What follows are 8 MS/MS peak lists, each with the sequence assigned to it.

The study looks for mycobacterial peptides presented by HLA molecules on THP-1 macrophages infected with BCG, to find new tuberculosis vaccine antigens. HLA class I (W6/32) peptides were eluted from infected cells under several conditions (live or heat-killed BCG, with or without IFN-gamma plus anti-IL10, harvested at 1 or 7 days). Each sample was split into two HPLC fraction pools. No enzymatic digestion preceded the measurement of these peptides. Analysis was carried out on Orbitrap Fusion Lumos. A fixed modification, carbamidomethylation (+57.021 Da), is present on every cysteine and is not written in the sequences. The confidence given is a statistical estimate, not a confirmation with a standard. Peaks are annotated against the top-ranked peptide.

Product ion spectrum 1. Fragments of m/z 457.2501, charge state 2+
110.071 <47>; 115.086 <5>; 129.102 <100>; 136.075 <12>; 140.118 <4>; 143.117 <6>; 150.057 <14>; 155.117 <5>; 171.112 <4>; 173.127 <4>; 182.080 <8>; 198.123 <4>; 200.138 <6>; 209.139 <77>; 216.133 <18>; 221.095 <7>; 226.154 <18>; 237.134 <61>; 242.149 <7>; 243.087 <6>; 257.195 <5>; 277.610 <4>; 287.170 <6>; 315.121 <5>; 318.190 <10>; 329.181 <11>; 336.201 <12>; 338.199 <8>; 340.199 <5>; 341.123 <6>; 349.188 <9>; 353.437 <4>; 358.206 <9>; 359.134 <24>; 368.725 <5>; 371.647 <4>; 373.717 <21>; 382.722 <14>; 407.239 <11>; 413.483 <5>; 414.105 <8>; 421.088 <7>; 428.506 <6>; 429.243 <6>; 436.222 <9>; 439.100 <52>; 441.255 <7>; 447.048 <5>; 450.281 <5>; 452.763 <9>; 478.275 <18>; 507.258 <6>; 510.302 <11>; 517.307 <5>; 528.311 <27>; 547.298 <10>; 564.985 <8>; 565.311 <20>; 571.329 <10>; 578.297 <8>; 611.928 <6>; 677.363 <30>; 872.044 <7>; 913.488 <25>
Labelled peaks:
150.057: y1 +M
221.095: y2 +A
349.188: y3 +K
436.222: y4 +S
507.258: y5 +A
578.297: y6 +A
677.363: y7 +V
237.134: b2 +HV
336.201: b3 +V
407.239: b4 +A
478.275: b5 +A
565.311: b6 +S
382.722: b8++ +KA
318.190: b3-H2O
547.298: b6-H2O
338.199: b7-H2O++
373.717: b8-H2O++
209.139: a2
450.281: a5
913.488: precursor
143.117: internal VA-CO
171.112: internal VA
198.123: internal SK-H2O
200.138: internal KA
216.133: internal SK
242.149: internal VAA
287.170: internal ASK
329.181: internal VAAS
358.206: internal AASK
110.071: imm(H)
Assignment: HVVAASKAM
Certainty: 99%
Next best: n/a
Matched intensity: 55%
Neutral mass: 912.486 Da
Order not shown by the fragments: H1-V2

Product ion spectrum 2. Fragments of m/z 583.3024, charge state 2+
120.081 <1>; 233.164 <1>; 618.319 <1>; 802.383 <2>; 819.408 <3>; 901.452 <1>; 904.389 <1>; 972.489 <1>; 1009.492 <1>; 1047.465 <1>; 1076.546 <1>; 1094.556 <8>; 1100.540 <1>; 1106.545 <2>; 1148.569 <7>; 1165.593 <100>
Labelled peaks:
618.319: y6
1009.492: y9 +LYD
819.408: b6
1076.546: b9 +VAS
802.383: b6-NH3
901.452: b7-NH3
972.489: b8-NH3
1165.593: precursor
Assignment: RLYDRDVASA
Certainty: 90%
Next best: n/a
Matched intensity: 84%
Protein: Polymerase delta-interacting protein 2 (POLDIP2, Q9Y2S7)
Neutral mass: 1164.590 Da
Order not shown by the fragments: L2-D4, R5-D6, V7-S9

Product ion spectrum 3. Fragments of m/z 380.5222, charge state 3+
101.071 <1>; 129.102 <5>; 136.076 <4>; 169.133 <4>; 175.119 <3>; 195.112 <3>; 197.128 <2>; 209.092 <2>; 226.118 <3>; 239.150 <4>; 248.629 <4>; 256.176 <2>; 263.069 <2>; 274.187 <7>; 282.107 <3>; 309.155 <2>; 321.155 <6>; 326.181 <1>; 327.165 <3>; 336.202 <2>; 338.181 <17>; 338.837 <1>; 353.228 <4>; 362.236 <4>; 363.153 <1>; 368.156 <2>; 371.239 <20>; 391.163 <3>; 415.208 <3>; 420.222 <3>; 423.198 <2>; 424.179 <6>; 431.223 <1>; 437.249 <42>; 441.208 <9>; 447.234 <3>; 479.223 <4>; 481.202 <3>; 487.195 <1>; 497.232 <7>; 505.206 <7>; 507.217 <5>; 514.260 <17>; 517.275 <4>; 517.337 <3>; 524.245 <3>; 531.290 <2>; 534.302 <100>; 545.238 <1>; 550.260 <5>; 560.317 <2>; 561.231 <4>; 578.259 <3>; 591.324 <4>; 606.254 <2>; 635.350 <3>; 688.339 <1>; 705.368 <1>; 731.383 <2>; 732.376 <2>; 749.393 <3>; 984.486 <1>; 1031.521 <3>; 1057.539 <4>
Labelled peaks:
338.181: y2 +RY
437.249: y3 +V
534.302: y4 +P
635.350: y5 +T
749.393: y6 +N
263.069: b2 +M(+15.99)D
391.163: b3 +K
505.206: b4 +N
606.254: b5 +T
321.155: y2-NH3
420.222: y3-NH3
517.275: y4-NH3
731.383: y6-H2O
327.165: b3-CH4SO
441.208: b4-CH4SO
487.195: b4-H2O
578.259: a5
169.133: internal PV-CO
197.128: internal PV
256.176: internal VR
353.228: internal PVR
136.076: imm(Y)
Assignment: M(+15.99)DKNTPVRY
Certainty: 99%
Next best: n/a
Matched intensity: 59%
Protein: Eukaryotic translation initiation factor 3 subunit M (EIF3M, Q7L2H7)
Neutral mass: 1138.545 Da
Order not shown by the fragments: M1-D2, R8-Y9

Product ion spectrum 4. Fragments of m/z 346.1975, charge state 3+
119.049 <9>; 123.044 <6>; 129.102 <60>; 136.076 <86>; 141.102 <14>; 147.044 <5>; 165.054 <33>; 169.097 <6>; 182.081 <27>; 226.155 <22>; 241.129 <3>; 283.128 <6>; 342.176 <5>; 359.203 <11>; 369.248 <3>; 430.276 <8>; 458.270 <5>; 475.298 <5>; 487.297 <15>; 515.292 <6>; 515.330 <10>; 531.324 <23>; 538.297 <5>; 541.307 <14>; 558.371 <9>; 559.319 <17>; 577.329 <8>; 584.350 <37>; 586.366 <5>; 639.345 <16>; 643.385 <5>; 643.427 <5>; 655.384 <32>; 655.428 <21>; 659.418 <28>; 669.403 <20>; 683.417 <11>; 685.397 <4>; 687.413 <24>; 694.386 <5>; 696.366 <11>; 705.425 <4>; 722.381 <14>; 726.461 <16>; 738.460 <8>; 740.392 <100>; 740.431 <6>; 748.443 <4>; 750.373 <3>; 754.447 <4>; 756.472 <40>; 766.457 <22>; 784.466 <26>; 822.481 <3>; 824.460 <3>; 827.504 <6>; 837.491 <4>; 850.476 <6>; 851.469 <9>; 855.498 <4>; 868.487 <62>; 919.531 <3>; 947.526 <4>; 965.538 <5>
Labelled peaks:
182.081: y1 +Y
283.128: y2 +T
538.297: y4 +RV
639.345: y5 +T
740.392: y6 +T
868.487: y7 +K
965.538: y8 +P
169.097: b2 +AP
655.384: b6
855.498: b8 +VT
722.381: y6-H2O
850.476: y7-H2O
947.526: y8-H2O
837.491: b8-H2O
141.102: a2
827.504: a8
226.155: internal PK
359.203: internal TTR
458.270: internal TTRV
487.297: internal KTTR
584.350: internal PKTTR
683.417: internal PKTTRV
136.076: imm(Y)
Assignment: APKTTRVTY
Certainty: 99%
Next best: n/a
Matched intensity: 50%
Protein: Dolichyl-diphosphooligosaccharide--protein glycosyltransferase subunit 2 (RPN2, P04844)
Neutral mass: 1035.571 Da
Order not shown by the fragments: none

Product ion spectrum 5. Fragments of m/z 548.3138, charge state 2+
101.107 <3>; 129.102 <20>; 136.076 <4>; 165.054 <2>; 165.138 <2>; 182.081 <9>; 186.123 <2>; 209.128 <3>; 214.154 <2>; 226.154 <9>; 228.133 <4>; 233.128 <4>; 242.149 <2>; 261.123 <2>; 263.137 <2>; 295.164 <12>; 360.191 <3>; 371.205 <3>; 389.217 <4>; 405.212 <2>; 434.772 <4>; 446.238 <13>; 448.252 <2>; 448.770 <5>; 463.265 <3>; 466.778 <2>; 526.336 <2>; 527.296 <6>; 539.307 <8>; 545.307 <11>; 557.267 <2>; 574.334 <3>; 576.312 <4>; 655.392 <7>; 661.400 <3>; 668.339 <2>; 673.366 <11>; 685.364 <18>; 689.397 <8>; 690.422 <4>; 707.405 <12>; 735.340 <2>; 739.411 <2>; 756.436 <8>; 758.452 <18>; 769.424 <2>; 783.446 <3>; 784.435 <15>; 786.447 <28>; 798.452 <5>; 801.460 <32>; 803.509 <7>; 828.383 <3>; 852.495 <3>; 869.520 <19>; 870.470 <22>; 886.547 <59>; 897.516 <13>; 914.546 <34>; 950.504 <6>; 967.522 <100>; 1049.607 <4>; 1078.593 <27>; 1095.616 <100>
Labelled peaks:
182.081: y1 +Y
295.164: y2 +I
707.405: y6
870.470: y7 +Y
967.522: y8 +P
226.154: b2 +KP
389.217: b3 +Y
446.238: b4 +G
574.334: b5 +K
801.460: b7 +VQ
914.546: b8 +I
405.212: y3-H2O
950.504: y8-NH3
209.128: b2-NH3
371.205: b3-H2O
655.392: b6-H2O
783.446: b7-H2O
784.435: b7-NH3
897.516: b8-NH3
448.770: b8-H2O++
101.107: a1
886.547: a8
539.307: precursor-H2O++
1095.616: precursor
186.123: internal GK
214.154: internal QI-CO
228.133: internal VQ
233.128: internal PY-CO
242.149: internal QI
261.123: internal PY
448.252: internal YGKV
545.307: internal PYGKV
673.366: internal PYGKVQ
136.076: imm(Y)
Assignment: KPYGKVQIY
Certainty: 99%
Next best: n/a
Matched intensity: 71%
Protein: Histone-lysine N-methyltransferase NSD2 (NSD2, O96028)
Neutral mass: 1094.613 Da
Order not shown by the fragments: V6-Q7

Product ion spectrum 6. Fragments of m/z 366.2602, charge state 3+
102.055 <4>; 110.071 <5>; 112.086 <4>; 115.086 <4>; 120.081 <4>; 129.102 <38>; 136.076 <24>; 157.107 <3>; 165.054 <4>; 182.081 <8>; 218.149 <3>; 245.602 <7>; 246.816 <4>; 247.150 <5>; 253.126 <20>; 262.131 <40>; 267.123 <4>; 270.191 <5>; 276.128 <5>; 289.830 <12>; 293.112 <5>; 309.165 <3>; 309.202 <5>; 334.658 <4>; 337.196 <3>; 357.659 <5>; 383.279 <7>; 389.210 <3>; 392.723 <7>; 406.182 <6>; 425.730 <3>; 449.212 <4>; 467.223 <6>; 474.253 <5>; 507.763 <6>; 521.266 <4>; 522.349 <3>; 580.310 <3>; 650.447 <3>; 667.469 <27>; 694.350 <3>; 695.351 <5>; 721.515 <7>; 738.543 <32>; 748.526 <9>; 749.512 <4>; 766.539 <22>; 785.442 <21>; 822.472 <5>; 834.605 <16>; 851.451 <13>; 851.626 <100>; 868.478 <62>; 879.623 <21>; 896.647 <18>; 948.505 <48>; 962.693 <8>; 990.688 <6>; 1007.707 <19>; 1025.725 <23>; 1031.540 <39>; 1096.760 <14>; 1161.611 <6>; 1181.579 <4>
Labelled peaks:
218.149: y2 +KA
270.191: b2 +RL
383.279: b3 +L
667.469: b5 +RK
766.539: b6 +V
879.623: b7 +I
1007.707: b8 +K
522.349: b4-NH3
650.447: b5-NH3
748.526: b6-H2O
749.512: b6-NH3
990.688: b8-NH3
738.543: a6
851.626: a7
1096.760: precursor
112.086: imm(R-NH3)
Assignment: RLLRKVIKA
Certainty: 99%
Next best: n/a
Matched intensity: 34%
Protein: Hamartin (TSC1, Q92574)
Neutral mass: 1095.759 Da
Order not shown by the fragments: R1-L2, R4-K5

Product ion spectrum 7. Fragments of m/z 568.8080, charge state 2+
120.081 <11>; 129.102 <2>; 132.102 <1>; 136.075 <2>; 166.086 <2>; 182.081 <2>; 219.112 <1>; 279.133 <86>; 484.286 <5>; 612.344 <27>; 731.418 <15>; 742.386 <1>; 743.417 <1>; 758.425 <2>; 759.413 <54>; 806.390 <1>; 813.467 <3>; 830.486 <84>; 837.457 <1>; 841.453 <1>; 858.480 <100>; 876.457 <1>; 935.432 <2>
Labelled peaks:
182.081: y1 +Y
279.133: y2 +P
484.286: b4
612.344: b5 +Q
759.413: b6 +F
858.480: b7 +V
742.386: b6-NH3
841.453: b7-NH3
731.418: a6
830.486: a7
120.081: imm(F)
136.075: imm(Y)
Assignment: RDIVQFVPY
Certainty: 99%
Next best: n/a
Matched intensity: 96%
Protein: Copine-1 (CPNE1, Q99829)
Neutral mass: 1135.601 Da
Order not shown by the fragments: R1-V4

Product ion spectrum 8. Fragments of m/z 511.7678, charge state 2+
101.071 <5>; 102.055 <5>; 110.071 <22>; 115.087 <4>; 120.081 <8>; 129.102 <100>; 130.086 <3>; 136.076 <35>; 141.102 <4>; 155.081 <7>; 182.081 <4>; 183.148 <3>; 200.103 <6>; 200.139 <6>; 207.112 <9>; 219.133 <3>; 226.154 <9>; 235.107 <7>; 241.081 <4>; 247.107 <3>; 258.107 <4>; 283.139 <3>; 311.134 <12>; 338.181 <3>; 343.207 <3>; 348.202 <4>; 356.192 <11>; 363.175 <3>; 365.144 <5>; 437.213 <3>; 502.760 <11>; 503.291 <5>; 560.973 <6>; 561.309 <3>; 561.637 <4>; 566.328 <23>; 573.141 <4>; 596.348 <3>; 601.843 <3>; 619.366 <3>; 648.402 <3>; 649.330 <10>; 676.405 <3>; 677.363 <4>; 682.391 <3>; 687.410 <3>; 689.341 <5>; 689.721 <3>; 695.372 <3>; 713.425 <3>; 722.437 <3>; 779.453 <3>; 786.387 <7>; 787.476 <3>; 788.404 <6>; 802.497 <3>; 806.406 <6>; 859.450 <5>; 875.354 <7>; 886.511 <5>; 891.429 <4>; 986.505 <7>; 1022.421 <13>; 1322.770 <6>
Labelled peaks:
219.133: y2 +SL
356.192: y3 +H
566.328: y5 +PL
695.372: y6 +E
200.103: b2 +QA
891.429: b8
338.181: y3-H2O
677.363: y6-H2O
806.406: y7-NH3
311.134: b3-NH3
649.330: b6-H2O
786.387: b7-H2O
437.213: b8-H2O++
101.071: a1
502.760: precursor-H2O++
348.202: internal PLH
102.055: imm(E)
110.071: imm(H)
Assignment: QAQEPLHSL
Certainty: 99%
Next best: n/a
Matched intensity: 29%
Protein: Phospholipid-transporting ATPase ABCA7 (ABCA7, Q8IZY2)
Neutral mass: 1021.521 Da
Order not shown by the fragments: Q1-A2, P5-L6